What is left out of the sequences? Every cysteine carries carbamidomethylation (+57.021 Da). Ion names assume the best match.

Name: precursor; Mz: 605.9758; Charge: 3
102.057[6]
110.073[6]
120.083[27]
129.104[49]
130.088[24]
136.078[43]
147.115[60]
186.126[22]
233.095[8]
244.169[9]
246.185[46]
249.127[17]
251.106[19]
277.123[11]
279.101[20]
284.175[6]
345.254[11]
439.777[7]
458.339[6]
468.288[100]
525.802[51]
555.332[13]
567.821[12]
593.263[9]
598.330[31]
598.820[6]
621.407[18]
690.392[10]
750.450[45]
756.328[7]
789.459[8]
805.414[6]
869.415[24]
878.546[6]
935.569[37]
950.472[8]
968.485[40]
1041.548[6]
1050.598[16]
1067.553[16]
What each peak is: y1 at 147.12 | y1-H2O at 129.10 | imm(F) at 120.08 | y1-NH3 at 130.09 | a2 at 249.13 | y5 at 555.33 | b2 at 277.12 | imm(H) at 110.07 | y10 at 1041.55 | imm(E) at 102.06 | y2 at 284.18
What it could be:
1) FEQAVEAGSENVASLHK (90%)
Modified residues: none
Elemental formula: C78H122N22O28
Error: +14.1 ppm
Bonds covered: 5 of 16
From protein: Small ribosomal subunit protein bS20 (rpsT, A0AAW9KB05)
Residues the ladder does not order: F1-E2, Q3-A7, G8-V12, A13-L15

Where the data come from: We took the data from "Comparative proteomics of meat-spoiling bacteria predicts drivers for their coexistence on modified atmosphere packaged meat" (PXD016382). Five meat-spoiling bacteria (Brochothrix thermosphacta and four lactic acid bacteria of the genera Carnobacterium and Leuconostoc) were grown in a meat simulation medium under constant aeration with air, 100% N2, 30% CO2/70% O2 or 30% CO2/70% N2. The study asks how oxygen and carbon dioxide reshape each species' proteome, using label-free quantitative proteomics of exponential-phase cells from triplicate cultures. The sample: material: bacterial cells; medium: meat simulation medium; time: exponential growth phase. The protease here was trypsin. Spectra were acquired by HCD fragmentation; the instrument was Q Exactive HF-X.